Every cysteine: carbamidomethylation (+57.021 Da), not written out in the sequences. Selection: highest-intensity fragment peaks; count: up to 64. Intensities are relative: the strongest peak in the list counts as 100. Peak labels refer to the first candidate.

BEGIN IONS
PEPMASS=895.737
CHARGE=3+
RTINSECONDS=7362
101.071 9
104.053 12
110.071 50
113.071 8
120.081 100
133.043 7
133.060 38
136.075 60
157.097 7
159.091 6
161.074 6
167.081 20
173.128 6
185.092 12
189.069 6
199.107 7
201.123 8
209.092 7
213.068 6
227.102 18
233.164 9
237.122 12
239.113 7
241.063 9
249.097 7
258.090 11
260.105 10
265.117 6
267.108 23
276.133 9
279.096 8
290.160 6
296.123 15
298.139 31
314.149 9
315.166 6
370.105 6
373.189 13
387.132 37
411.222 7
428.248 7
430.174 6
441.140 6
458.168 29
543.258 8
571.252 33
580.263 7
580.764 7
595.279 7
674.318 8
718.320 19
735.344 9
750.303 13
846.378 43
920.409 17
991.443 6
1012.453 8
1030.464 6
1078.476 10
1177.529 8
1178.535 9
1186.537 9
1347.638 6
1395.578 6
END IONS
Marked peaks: {"133.060": "y1 +N", "296.123": "y2 +Y", "750.303": "y6", "920.409": "y8 +GI", "991.443": "y9 +A", "1078.476": "y10 +S", "1395.578": "y13 +GME", "258.090": "b2 +CP", "387.132": "b3 +E", "458.168": "b4 +A", "571.252": "b5 +L", "718.320": "b6 +F", "846.378": "b7 +Q", "1030.464": "b9 +PS", "1177.529": "b10 +F", "1347.638": "b12 +LG", "279.096": "y2-NH3", "1012.453": "b9-H2O", "1186.537": "b22-H2O(2+)", "133.043": "a1", "430.174": "a4", "543.258": "a5", "157.097": "int PS-CO", "161.074": "int GM-CO", "167.081": "int PS-H2O", "185.092": "int PS", "189.069": "int GM", "199.107": "int PE-CO", "209.092": "int PE-H2O", "227.102": "int PE", "237.122": "int TY-CO", "239.113": "int HE-CO", "249.097": "int HE-H2O", "265.117": "int TY", "267.108": "int HE", "276.133": "int FQ", "298.139": "int PEA", "373.189": "int FQP", "411.222": "int PEAL", "101.071": "Imm-Q", "104.053": "Imm-M", "110.071": "Imm-H", "120.081": "Imm-F", "136.075": "Imm-Y", "1178.535": "b10 iso1"}
Top hit: CPEALFQPSFLGMESAGIHESTYN (confidence 99%)
Modified residues: only the fixed ones; Formula: C118H173N29O39S2; Theoretical neutral mass: 2684.1887 Da; Share of listed intensity explained: 85%; Bond coverage: 16 of 23; Measured neutral mass: 2684.189 Da

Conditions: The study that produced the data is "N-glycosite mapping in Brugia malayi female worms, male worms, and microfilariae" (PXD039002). The material is from Brugia malayi. Sample conditions: material: microfilariae; time: microfilariae; treatment: PNGase F deglycosylation in 18O water; extract: total tryptic peptides (no enrichment). Cleaved with trypsin. Fragmentation was carried out by HCD, with Q Exactive as the instrument.